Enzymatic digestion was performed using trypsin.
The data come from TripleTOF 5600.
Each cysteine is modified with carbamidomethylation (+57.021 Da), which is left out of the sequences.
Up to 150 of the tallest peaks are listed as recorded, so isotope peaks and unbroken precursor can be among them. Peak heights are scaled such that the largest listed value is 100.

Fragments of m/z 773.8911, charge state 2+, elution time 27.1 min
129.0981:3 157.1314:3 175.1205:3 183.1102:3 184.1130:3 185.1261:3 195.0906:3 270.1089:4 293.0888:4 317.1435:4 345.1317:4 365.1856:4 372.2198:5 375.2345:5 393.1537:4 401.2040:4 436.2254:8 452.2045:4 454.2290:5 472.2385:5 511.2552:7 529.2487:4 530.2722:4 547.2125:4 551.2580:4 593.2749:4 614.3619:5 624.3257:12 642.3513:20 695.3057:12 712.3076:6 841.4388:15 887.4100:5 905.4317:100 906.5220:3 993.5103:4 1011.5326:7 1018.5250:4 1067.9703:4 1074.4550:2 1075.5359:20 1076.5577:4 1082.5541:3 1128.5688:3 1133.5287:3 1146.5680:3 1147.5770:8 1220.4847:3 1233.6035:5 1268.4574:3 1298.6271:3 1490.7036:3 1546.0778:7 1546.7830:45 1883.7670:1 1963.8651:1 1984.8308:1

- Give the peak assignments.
  157.1314 = a2, 185.1261 = b2, 365.1856 = y3, 401.2040 = b4, 436.2254 = y4, 454.2290 = b5-H2O, 472.2385 = b5, 511.2552 = b6-H2O, 551.2580 = y5, 624.3257 = b7-H2O, 642.3513 = b7, 695.3057 = y7, 841.4388 = y9-CH4SO, 905.4317 = y9, 1018.5250 = y10, 1075.5359 = y11, 1128.5688 = y12-H2O, 1146.5680 = y12, 1233.6035 = y13, 1546.7830 = parent

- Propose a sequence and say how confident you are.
  ALESAGLPLGSDAM(ox)AK
Confidence in the match: 0.99
Not ruled out: none

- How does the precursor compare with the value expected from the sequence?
  Theoretical m/z 773.8927; mass error -2.1 ppm.

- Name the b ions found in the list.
  b2, b4, b5 and b7.

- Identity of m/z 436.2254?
  You are looking at y4 at m/z 436.2254, which corresponds to the last 4 residues (AMAK), charge 1+.